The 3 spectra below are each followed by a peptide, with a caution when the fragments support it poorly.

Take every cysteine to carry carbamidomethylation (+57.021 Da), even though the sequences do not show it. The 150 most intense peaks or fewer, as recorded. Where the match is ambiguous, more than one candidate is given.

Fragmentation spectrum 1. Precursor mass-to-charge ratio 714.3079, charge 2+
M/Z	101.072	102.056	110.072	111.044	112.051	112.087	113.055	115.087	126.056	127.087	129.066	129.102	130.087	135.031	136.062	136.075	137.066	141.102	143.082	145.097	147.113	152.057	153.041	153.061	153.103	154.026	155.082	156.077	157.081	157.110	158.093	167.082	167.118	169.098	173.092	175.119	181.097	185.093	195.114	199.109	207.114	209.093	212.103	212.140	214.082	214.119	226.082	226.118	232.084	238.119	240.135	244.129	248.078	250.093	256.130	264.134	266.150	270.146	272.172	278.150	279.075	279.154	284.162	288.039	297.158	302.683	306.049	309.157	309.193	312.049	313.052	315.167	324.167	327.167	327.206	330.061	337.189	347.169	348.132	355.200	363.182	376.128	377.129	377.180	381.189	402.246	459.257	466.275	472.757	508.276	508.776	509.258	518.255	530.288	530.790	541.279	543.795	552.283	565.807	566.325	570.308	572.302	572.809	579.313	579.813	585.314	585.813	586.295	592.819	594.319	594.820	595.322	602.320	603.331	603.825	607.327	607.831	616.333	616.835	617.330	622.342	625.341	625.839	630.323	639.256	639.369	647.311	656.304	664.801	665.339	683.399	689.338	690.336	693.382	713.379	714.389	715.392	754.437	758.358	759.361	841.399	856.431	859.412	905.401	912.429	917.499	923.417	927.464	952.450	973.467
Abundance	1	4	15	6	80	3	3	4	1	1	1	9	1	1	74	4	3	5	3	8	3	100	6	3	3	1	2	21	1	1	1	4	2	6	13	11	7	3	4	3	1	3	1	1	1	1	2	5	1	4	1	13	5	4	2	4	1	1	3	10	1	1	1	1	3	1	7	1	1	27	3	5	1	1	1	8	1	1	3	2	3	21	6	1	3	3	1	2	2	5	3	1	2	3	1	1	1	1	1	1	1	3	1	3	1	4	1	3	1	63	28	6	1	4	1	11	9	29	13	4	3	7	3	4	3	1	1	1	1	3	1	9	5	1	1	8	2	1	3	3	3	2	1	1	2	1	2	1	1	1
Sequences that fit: {"TAAAYAIS(ph)RTS(ph)R": "less likely, 20%", "TAAAY(ph)AISRTS(ph)R": "less likely, 15%", "TAAAY(ph)AIS(ph)RTSR": "less likely, 15%", "TAAAYAISRT(ph)S(ph)R": "less likely, 15%"}
The doubt is over which residue is modified.
Peak labels, assuming the first: [(175.119, "y1"), (173.092, "b2"), (244.129, "b3"), (315.167, "b4"), (157.110, "y1-18"), (158.093, "y1-17"), (155.082, "b2-18"), (226.118, "b3-18"), (297.158, "b4-18"), (145.097, "a2"), (112.087, "R-17 immonium"), (136.075, "Y immonium")]

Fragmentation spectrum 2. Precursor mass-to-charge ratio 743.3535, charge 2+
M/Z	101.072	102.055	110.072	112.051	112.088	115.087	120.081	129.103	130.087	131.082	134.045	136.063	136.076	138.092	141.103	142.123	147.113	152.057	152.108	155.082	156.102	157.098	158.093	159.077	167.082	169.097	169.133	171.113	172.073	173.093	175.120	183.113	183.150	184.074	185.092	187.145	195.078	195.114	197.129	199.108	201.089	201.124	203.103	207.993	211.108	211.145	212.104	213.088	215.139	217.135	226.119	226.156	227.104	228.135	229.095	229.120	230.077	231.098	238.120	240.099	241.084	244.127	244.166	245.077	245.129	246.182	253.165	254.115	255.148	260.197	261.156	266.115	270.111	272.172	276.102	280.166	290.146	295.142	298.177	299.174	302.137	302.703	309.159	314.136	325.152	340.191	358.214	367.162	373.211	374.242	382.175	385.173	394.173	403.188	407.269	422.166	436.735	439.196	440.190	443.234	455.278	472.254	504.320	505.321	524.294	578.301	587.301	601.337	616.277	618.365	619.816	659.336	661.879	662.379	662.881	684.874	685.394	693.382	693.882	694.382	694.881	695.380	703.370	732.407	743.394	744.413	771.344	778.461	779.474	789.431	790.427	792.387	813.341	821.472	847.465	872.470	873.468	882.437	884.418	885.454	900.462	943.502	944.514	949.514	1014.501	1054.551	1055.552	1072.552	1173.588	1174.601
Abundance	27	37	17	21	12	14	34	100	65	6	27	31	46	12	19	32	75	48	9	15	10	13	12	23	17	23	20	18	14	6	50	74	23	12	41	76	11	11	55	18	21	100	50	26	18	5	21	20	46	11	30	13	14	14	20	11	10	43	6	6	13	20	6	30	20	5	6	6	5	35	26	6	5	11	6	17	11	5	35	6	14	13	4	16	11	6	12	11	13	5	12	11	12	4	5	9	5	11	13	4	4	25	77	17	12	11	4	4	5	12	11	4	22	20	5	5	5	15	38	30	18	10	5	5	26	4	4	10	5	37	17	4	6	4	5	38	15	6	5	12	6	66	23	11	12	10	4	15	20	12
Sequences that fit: {"ITTEAT(ph)GNNPFLK": "almost certain, 99%"}
Peak labels: [(147.113, "y1"), (260.197, "y2"), (407.269, "y3"), (504.320, "y4"), (618.365, "y5"), (732.407, "y6"), (789.431, "y7"), (215.139, "b2"), (129.103, "y1-18"), (130.087, "y1-17"), (601.337, "y5-17"), (872.470, "y8-98"), (436.735, "y8-98^2"), (943.502, "y9-98"), (472.254, "y9-98^2"), (1072.552, "y10-98"), (1173.588, "y11-98"), (587.301, "y11-98^2"), (197.129, "b2-18"), (298.177, "b3-18"), (884.418, "b9-98"), (187.145, "a2"), (302.137, "internal TEA"), (358.214, "internal PFL"), (102.055, "E immonium"), (120.081, "F immonium"), (505.321, "y4 isotope"), (873.468, "y8-98 isotope"), (1174.601, "y11-98 isotope")]

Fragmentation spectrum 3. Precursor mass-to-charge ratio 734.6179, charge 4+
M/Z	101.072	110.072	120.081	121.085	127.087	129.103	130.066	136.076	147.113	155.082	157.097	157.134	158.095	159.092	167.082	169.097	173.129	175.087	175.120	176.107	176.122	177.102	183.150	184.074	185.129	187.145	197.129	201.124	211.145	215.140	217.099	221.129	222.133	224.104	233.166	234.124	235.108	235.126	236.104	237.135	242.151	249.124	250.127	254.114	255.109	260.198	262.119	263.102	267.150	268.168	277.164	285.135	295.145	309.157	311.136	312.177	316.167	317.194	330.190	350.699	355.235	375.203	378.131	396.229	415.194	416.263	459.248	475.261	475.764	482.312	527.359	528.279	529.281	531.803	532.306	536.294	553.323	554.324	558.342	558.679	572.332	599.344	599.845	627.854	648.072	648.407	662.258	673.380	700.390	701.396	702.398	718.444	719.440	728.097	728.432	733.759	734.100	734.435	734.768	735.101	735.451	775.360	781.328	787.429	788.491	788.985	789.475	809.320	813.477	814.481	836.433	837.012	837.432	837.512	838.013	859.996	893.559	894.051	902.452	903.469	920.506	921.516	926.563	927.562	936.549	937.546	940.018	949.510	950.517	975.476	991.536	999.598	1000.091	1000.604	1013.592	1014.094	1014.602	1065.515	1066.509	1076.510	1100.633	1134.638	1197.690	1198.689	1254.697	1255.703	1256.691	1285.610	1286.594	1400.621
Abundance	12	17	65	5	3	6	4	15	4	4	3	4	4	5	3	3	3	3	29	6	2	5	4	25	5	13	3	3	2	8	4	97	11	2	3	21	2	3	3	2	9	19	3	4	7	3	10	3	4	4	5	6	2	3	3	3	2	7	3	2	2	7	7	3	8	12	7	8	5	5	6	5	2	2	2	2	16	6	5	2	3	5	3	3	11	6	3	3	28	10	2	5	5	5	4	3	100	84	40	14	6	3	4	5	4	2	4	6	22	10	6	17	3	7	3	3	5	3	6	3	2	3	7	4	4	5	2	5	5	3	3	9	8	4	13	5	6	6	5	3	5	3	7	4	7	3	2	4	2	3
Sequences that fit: {"TFFDDFFHPLGQGTAGPSSIIFHVAAR": "highly likely, 90%"}
Peak labels: [(175.120, "y1"), (317.194, "y3"), (416.263, "y4"), (553.323, "y5"), (277.164, "y5^2"), (700.390, "y6"), (350.699, "y6^2"), (813.477, "y7"), (926.563, "y8"), (1013.592, "y9"), (1100.633, "y10"), (1197.690, "y11"), (599.344, "y11^2"), (1254.697, "y12"), (627.854, "y12^2"), (940.018, "y19^2"), (249.124, "b2"), (158.095, "y1-17"), (536.294, "y5-17"), (221.129, "a2"), (127.087, "internal GP-28"), (155.082, "internal GP"), (173.129, "internal SI-28"), (183.150, "internal PL-28"), (201.124, "internal SI"), (211.145, "internal PL"), (235.108, "internal FD-28"), (237.135, "internal HV"), (242.151, "internal VAA"), (263.102, "internal FD"), (267.150, "internal FF-28"), (268.168, "internal PLG"), (285.135, "internal FH"), (295.145, "internal FF"), (378.131, "internal FDD"), (396.229, "internal PLGQ"), (101.072, "Q immonium"), (110.072, "H immonium"), (120.081, "F immonium"), (121.085, "F immonium isotope"), (176.122, "y1 isotope"), (222.133, "a2 isotope"), (250.127, "b2 isotope"), (554.324, "y5 isotope"), (599.845, "y11^2 isotope"), (701.396, "y6 isotope"), (702.398, "y6 2nd isotope"), (814.481, "y7 isotope"), (927.562, "y8 isotope"), (1014.602, "y9 isotope"), (1198.689, "y11 isotope"), (1255.703, "y12 isotope")]

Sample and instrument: Material from Neurospora crassa was analysed. Proteolytic enzyme: trypsin. For these measurements the instrument was Q Exactive.